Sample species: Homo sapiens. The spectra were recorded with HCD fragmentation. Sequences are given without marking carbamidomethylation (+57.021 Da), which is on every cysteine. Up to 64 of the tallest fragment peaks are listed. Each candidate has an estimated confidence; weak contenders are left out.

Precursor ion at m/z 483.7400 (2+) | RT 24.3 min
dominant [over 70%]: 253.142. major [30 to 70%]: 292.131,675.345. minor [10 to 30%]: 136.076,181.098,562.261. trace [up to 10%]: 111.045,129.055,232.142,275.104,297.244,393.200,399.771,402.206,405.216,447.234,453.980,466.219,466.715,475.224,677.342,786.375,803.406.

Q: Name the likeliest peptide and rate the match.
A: YQLDSQGR
Reliability: 99%

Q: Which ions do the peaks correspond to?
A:
y6: 675.345
b2: 292.131
Y immonium: 136.076
y5: 562.261
b2-NH3: 275.104
y4: 447.234
parent-NH3²⁺: 475.224
y7-NH3: 786.375
y7-H2O²⁺: 393.200
y7: 803.406
b3: 405.216
y2: 232.142
y7²⁺: 402.206

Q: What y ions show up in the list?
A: y2, y4, y5, y6 and y7.